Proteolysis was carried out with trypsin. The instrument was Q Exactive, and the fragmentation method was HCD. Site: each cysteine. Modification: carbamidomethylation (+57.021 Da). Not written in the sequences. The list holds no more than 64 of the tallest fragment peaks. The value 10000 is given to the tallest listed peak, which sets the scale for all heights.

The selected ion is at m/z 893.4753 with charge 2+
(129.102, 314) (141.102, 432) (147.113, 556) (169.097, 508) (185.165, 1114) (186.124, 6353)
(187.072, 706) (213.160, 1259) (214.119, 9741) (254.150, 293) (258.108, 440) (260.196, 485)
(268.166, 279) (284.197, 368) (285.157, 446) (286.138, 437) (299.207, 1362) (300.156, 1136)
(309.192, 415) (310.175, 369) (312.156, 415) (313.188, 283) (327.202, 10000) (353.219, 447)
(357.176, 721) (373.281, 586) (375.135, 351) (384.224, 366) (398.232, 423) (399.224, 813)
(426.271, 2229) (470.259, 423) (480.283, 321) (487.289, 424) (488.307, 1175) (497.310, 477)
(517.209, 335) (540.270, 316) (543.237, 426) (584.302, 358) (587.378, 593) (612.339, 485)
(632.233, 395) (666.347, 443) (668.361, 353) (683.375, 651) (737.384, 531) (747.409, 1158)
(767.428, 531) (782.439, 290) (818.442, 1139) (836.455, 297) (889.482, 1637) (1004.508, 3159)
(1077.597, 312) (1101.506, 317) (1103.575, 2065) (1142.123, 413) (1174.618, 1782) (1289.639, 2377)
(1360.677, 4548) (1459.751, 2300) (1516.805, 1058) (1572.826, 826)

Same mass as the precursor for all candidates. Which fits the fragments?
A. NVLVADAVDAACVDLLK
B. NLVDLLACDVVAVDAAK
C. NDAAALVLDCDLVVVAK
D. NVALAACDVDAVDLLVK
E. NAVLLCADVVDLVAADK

A. b and y ion matches: 23 for A, 4 for B, 2 for C, 6 for D and 3 for E.

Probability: 99%
Marked peaks: y1-H2O (129.102), y1 (147.113), internal-VL-CO (185.165), a2 (186.124), internal-AD (187.072), internal-VL (213.160), b2 (214.119), internal-ADA (258.108), y2 (260.196), internal-LVA (284.197), internal-VAD (286.138), a3 (299.207), b3-H2O (309.192), b3-NH3 (310.175), b3 (327.202), internal-VADA (357.176), y3 (373.281), internal-CVD (375.135), internal-LVAD (399.224), b4 (426.271), b5-NH3 (480.283), y4 (488.307), b5 (497.310), y5 (587.378), b6 (612.339), b7-NH3 (666.347), b7 (683.375), y6 (747.409), b8 (782.439), y7 (818.442), y16(2+) (836.455), y8 (889.482), y9 (1004.508), y10 (1103.575), y11 (1174.618), y12 (1289.639), y13 (1360.677), y14 (1459.751), y15 (1572.826)